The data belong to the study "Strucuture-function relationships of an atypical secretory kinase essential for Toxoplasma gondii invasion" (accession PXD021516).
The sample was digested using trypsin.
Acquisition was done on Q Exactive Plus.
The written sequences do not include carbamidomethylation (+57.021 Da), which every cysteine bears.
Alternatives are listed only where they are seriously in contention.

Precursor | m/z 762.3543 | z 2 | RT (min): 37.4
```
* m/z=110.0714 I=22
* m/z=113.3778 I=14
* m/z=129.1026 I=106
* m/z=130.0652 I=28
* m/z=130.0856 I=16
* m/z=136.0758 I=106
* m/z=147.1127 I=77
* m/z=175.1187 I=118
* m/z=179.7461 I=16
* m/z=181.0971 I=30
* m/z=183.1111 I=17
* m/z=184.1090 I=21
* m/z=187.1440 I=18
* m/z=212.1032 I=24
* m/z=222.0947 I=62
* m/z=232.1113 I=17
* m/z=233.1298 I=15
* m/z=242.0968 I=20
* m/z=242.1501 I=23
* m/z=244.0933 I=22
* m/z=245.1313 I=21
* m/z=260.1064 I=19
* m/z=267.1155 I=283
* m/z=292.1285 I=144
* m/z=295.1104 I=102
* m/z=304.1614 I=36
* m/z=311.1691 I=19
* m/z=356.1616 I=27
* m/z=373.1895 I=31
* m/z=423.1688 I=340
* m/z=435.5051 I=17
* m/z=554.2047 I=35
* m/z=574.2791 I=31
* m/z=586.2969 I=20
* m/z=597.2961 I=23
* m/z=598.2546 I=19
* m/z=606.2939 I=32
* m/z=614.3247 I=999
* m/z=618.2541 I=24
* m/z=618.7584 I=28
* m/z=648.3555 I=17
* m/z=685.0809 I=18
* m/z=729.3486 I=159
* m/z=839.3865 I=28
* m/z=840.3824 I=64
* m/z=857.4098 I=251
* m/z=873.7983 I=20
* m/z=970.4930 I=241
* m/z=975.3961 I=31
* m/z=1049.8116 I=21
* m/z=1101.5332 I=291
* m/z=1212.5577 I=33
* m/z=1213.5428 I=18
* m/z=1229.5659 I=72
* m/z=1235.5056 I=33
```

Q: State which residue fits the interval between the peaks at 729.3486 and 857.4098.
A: The gap amounts to 128.0612; the matching residue is glutamine (Q) at residue mass 128.0586.

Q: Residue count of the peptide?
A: It has 12 residues.

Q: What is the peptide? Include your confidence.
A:
* MYQMLQDPNVER (0.99)

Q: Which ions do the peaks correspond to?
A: 614.3247 (y5), 423.1688 (b3), 1101.5332 (y9), 267.1155 (a2), 857.4098 (y7), 970.4930 (y8), 729.3486 (y6), 292.1285 (YQ internal), 175.1187 (y1), 136.0758 (immonium Y), 295.1104 (b2), 840.3824 (y7-NH3), 304.1614 (y2), 554.2047 (b4), 1212.5577 (y10-NH3), 606.2939 (y10-H2O++), 373.1895 (QML internal), 212.1032 (PN internal), 597.2961 (y5-NH3), 242.1501 (LQ internal), 244.0933 (QD internal), 245.1313 (ML internal), 184.1090 (PN-CO internal), 260.1064 (QM internal), 311.1691 (PNV internal), 232.1113 (QM-CO internal)

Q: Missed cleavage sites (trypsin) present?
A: No site was missed.

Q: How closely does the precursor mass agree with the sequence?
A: The computed m/z is 762.3527; the error is therefore +2.1 ppm.

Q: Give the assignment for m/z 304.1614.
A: At m/z 304.1614: y2, corresponding to the last 2 residues (ER), charge 1+.